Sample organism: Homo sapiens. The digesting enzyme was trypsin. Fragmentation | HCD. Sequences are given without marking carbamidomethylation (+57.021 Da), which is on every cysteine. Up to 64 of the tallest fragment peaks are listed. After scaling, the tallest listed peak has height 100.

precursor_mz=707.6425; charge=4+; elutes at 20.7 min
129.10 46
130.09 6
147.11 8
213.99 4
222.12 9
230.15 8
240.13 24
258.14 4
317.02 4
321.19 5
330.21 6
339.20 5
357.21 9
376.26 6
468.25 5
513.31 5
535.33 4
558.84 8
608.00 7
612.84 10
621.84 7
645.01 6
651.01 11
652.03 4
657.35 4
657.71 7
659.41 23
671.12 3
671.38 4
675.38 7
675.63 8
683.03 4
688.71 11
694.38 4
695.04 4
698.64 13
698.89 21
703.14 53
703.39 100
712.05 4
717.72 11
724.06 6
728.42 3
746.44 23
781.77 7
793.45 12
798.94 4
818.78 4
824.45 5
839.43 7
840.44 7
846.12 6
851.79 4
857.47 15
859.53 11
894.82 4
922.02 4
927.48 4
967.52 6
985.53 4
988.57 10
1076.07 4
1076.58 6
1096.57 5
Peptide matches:
1. EKVEKQDKEKPEKDKEISPSVTKK (confidence 99%)
Modifications: none
Molecular formula: C122H211N33O43
Intensity explained: 73%
Protein's organism: Homo sapiens
Neutral mass: 2826.541 Da
Identified fragments: 129.10 y1-H2O | 130.09 y1-NH3 | 147.11 y1 | 230.15 a2 | 240.13 b2-H2O | 258.14 b2 | 330.21 y6++ | 339.20 b3-H2O | 357.21 b3 | 376.26 y3 | 468.25 b4-H2O | 513.31 PSVTK internal | 558.84 y10++ | 612.84 b10-H2O++ | 621.84 b10++ | 657.71 y17+++ | 659.41 y6 | 675.38 y23++++ | 675.63 y23++++ isotope | 703.14 prec-H2O++++ | 703.39 prec-NH3++++ | 746.44 y7 | 793.45 y14++ | 798.94 b13++ | 824.45 y21+++ | 839.43 b7-H2O | 851.79 b22+++ | 857.47 y22+++ | 859.53 y8 | 922.02 y16++ | 967.52 b8-H2O | 985.53 b8 | 988.57 y9 | 1076.07 b18-H2O++ | 1076.58 b18-H2O++ isotope | 1096.57 b9-H2O